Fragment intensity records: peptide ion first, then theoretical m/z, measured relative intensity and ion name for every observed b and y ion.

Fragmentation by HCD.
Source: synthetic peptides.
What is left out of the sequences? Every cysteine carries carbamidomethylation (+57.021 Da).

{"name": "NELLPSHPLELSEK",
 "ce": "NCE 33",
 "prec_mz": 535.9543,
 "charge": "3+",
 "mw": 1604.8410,
 "ms2": [[147.113, 8, "y1"], [244.093, 38, "b2"], [276.155, 3, "y2"], [357.177, 21, "b3"], [363.187, 6, "y3"], [408.229, 13, "y7 2+"], [476.271, 6, "y4"], [476.759, 24, "y8 2+"], [501.274, 3, "b9 2+"], [520.275, 8, "y9 2+"], [568.801, 100, "y10 2+"], [605.314, 5, "y5"], [625.343, 28, "y11 2+"], [681.885, 3, "y12 2+"], [718.398, 3, "y6"], [815.451, 40, "y7"], [952.510, 4, "y8"], [1039.542, 4, "y9"], [1136.595, 10, "y10"]]}

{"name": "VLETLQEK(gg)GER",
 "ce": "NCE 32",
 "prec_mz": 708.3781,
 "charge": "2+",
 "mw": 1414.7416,
 "ms2": [[175.119, 18, "y1"], [213.160, 58, "b2"], [342.202, 14, "b3"], [361.183, 29, "y3"], [443.250, 10, "b4"], [487.257, 6, "y7 2+"], [537.781, 11, "y8 2+"], [556.334, 7, "b5"], [602.302, 8, "y9 2+"], [603.321, 30, "y4"], [732.363, 60, "y5"], [860.422, 99, "y6"], [973.506, 54, "y7"], [1074.554, 89, "y8"], [1203.596, 100, "y9"]]}

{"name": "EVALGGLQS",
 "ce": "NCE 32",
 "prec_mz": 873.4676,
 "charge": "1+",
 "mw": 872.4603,
 "ms2": [[229.118, 34, "b2"], [234.108, 53, "y2"], [300.155, 100, "b3"], [347.193, 12, "y3"], [413.239, 13, "b4"], [527.282, 55, "b6"], [574.320, 18, "y6"], [640.366, 36, "b7"], [645.357, 12, "y7"]]}

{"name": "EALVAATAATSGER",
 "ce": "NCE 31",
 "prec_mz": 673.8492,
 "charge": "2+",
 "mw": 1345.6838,
 "ms2": [[175.119, 5, "y1"], [201.087, 47, "b2"], [314.171, 58, "b3"], [361.183, 4, "y3"], [413.239, 13, "b4"], [448.215, 7, "y4"], [484.277, 7, "b5"], [549.263, 13, "y5"], [555.314, 4, "b6"], [620.300, 27, "y6"], [656.361, 2, "b7"], [691.337, 29, "y7"], [792.385, 47, "y8"], [863.422, 59, "y9"], [934.459, 100, "y10"], [1033.527, 29, "y11"], [1146.611, 4, "y12"]]}

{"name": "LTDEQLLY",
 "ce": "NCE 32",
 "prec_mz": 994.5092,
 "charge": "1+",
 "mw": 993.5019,
 "ms2": [[182.081, 3, "y1"], [215.139, 18, "b2"], [295.165, 6, "y2"], [330.166, 28, "b3"], [459.209, 45, "b4"], [587.267, 100, "b5"], [700.351, 52, "b6"], [813.435, 7, "b7"]]}

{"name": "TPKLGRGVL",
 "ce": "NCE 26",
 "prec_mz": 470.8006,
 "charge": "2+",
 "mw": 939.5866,
 "ms2": [[132.102, 8, "y1"], [199.108, 15, "b2"], [327.203, 14, "b3"], [371.750, 100, "y7 2+"], [405.253, 22, "b8 2+"], [420.277, 84, "y8 2+"], [440.287, 10, "b4"], [501.314, 36, "y5"], [614.398, 55, "y6"], [742.493, 47, "y7"], [839.546, 3, "y8"]]}

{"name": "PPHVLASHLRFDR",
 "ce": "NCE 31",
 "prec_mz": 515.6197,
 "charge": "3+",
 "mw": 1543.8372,
 "ms2": [[175.119, 26, "y1"], [195.113, 9, "b2"], [332.172, 3, "b3"], [431.240, 4, "b4"], [437.214, 1, "y3"], [465.749, 4, "y7 2+"], [501.267, 13, "y8 2+"], [557.809, 78, "y9 2+"], [607.344, 100, "y10 2+"], [675.873, 61, "y11 2+"], [685.870, 9, "b12 2+"], [724.399, 49, "y12 2+"]]}

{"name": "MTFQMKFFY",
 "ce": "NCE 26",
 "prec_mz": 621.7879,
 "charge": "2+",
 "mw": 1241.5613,
 "ms2": [[182.081, 83, "y1"], [233.095, 54, "b2"], [329.150, 47, "y2"], [457.717, 7, "b7 2+"], [505.744, 30, "y7 2+"], [508.222, 22, "b4"], [531.251, 5, "b8 2+"], [556.268, 10, "y8 2+"], [604.313, 29, "y4"], [639.263, 13, "b5"], [735.353, 62, "y5"], [767.358, 11, "b6"], [863.412, 44, "y6"], [914.426, 63, "b7"], [1010.480, 100, "y7"], [1061.495, 59, "b8"], [1111.528, 35, "y8"]]}

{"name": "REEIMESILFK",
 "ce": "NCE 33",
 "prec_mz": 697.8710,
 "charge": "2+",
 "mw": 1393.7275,
 "ms2": [[147.113, 61, "y1"], [286.151, 3, "b2"], [294.181, 100, "y2"], [330.163, 3, "b5 2+"], [394.684, 5, "b6 2+"], [407.265, 35, "y3"], [415.194, 8, "b3"], [438.200, 16, "b7 2+"], [494.742, 4, "b8 2+"], [520.349, 4, "y4"], [528.278, 9, "b4"], [551.284, 1, "b9 2+"], [607.381, 8, "y5"], [659.318, 10, "b5"], [736.424, 2, "y6"], [788.361, 24, "b6"], [867.464, 2, "y7"], [875.393, 62, "b7"], [980.549, 2, "y8"], [988.477, 95, "b8"], [1101.561, 94, "b9"], [1109.591, 1, "y9"], [1238.634, 1, "y10"], [1248.629, 29, "b10"]]}

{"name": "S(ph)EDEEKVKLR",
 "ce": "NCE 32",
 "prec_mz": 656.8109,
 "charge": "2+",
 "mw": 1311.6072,
 "ms2": [[175.119, 70, "y1"], [288.203, 44, "y2"], [322.234, 8, "y5 2+"], [386.756, 15, "y6 2+"], [412.075, 5, "b3"], [416.298, 91, "y3"], [451.277, 45, "y7 2+"], [508.790, 98, "y8 2+"], [515.366, 100, "y4"], [573.312, 41, "y9 2+"], [643.461, 81, "y5"], [772.504, 65, "y6"], [901.547, 74, "y7"], [1016.573, 35, "y8"]]}

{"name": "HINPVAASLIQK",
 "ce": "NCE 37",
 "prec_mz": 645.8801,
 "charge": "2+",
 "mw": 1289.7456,
 "ms2": [[147.113, 21, "y1"], [251.150, 100, "b2"], [275.171, 28, "y2"], [316.679, 13, "b6 2+"], [352.198, 5, "b7 2+"], [365.193, 36, "b3"], [388.255, 21, "y3"], [395.714, 5, "b8 2+"], [462.246, 3, "b4"], [463.787, 3, "y9 2+"], [501.340, 14, "y4"], [561.314, 17, "b5"], [588.372, 22, "y5"], [632.352, 19, "b6"], [659.409, 14, "y6"], [703.389, 18, "b7"], [730.446, 23, "y7"], [790.421, 27, "b8"], [829.514, 4, "y8"], [903.505, 19, "b9"], [926.567, 27, "y9"], [1016.589, 7, "b10"], [1040.610, 26, "y10"], [1153.694, 5, "y11"]]}